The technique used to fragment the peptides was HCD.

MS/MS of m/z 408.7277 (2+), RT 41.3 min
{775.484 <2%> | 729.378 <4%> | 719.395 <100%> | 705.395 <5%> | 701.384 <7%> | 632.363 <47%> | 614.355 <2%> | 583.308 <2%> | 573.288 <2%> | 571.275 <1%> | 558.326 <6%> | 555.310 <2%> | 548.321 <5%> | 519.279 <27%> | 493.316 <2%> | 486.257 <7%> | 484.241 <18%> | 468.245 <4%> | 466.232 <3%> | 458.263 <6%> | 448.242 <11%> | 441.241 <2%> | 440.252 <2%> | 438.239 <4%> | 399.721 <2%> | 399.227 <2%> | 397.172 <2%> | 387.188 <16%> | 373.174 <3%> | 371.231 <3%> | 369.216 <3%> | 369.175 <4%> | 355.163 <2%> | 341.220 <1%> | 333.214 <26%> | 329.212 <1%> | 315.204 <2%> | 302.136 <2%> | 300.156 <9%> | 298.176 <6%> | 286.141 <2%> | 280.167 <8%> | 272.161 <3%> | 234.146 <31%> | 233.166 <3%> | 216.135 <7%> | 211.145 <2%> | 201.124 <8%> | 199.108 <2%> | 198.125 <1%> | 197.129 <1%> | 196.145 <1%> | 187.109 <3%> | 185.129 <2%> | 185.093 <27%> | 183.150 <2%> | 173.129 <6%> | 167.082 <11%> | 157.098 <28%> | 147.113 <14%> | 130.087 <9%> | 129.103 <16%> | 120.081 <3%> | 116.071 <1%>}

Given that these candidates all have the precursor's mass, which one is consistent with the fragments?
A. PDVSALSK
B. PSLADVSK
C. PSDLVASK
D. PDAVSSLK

It is B, PSLADVSK.

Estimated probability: 0.99
Annotation:
129.103: y(1)-H2O
130.087: y(1)-NH3
147.113: y(1)
157.098: a(2)
167.082: b(2)-H2O
173.129: int. SL-CO
185.093: b(2)
185.129: int. LA
187.109: int. VS
201.124: int. SL
216.135: y(2)-H2O
234.146: y(2)
272.161: int. SLA
280.167: b(3)-H2O
286.141: int. ADV
298.176: b(3)
300.156: int. LAD
302.136: int. DVS
315.204: y(3)-H2O
333.214: y(3)
341.220: a(4)
369.216: b(4)
373.174: int. ADVS
387.188: int. SLAD
399.227: int. LADV
399.721: parent-H2O 2+
448.242: y(4)
466.232: b(5)-H2O
484.241: b(5)
519.279: y(5)
583.308: b(6)
614.355: y(6)-H2O
632.363: y(6)
701.384: y(7)-H2O
719.395: y(7)